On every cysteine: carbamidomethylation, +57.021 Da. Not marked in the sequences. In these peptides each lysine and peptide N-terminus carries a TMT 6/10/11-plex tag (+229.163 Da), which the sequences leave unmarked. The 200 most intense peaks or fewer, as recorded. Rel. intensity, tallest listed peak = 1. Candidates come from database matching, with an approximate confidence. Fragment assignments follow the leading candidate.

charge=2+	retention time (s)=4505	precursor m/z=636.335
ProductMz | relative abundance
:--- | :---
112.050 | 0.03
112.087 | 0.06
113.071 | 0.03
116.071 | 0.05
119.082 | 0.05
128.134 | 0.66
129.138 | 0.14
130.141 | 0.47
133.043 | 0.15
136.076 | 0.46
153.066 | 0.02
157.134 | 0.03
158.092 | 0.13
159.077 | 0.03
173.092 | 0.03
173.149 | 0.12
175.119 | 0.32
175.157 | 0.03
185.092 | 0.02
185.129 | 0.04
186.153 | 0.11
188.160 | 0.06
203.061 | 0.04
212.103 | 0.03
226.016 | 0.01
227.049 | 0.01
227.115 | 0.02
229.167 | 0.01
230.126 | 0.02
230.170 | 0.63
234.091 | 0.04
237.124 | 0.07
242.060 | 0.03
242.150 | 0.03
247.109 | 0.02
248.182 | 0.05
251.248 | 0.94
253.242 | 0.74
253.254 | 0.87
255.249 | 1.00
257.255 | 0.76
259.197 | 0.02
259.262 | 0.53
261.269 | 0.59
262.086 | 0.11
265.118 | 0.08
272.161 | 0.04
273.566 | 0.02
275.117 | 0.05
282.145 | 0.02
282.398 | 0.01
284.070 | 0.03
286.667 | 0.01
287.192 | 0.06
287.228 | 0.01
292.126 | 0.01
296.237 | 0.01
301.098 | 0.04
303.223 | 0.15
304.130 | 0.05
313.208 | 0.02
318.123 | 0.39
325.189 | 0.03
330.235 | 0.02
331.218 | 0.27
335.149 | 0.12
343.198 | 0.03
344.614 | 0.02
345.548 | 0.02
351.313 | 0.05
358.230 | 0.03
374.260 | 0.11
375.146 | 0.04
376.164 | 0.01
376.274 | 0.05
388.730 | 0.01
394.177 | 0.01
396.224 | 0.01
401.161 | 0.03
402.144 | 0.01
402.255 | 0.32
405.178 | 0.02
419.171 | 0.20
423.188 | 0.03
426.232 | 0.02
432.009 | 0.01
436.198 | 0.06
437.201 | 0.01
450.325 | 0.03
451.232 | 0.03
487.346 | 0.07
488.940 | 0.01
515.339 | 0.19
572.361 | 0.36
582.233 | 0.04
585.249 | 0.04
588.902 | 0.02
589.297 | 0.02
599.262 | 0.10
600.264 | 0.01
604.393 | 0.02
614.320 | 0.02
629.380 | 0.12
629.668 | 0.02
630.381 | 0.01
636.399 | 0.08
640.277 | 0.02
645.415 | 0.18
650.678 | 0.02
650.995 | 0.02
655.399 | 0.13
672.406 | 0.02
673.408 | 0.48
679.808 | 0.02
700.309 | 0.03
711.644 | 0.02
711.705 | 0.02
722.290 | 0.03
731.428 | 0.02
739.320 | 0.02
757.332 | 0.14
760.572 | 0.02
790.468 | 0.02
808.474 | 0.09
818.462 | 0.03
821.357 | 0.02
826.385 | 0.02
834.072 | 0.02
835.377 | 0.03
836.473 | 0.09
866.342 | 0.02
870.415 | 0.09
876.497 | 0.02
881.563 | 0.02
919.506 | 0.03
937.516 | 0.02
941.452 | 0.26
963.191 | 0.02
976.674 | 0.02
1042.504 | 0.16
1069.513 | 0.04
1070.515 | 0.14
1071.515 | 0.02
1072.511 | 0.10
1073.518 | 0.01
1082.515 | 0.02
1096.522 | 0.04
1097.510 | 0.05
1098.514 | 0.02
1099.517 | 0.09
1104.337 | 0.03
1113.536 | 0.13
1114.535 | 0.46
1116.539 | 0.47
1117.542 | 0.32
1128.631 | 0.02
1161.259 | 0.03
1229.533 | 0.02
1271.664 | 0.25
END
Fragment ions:
y1 175.119
y2 335.149
y3 436.198
y4 599.262
y5 700.309
y6 757.332
y7 870.415
y8 941.452
b1 331.218
b2 402.255
b3 515.339
b4 572.361
b5 673.408
b6 836.473
b7 937.516
y1-NH3 158.092
y2-NH3 318.123
y3-NH3 419.171
y4-NH3 582.233
y6-H2O 739.320
b5-H2O 655.399
b6-H2O 818.462
b7-H2O 919.506
a1 303.223
a2 374.260
a3 487.346
a5 645.415
a6 808.474
precursor 1271.664
internal ALG 242.150
internal LGT 272.161
internal ALGT 343.198
internal GTYT 423.188
imm. R-NH3 112.087
imm. C(cam) 133.043
imm. Y 136.076
cleaved tag 230.170
reporter ion 128.134
reporter ion 129.138
reporter ion 130.141
y3 isotope 437.201
y4 isotope 600.264
Best candidate: TALGTYTCR
Confidence in the match: almost certain, 99%
Modifications: only the fixed ones | Formula: C51[13C]4H91N14[15N]O17S | Backbone bonds with an ion: 8 of 8 | Measured neutral mass: 1270.655 Da | Residues the ladder does not order: none

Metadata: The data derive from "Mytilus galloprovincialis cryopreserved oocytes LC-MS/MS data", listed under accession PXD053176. The sample was taken from Mytilus galloprovincialis. Recorded for this sample: material: oocytes; multiplexed conditions: seawater control, DMSO 1.5 M, ethylene glycol 1.5 M, each cryoprotectant with flash freezing or monitored slow freezing; fraction: 6. The digest was prepared with trypsin. For these measurements the instrument was LTQ Orbitrap Elite.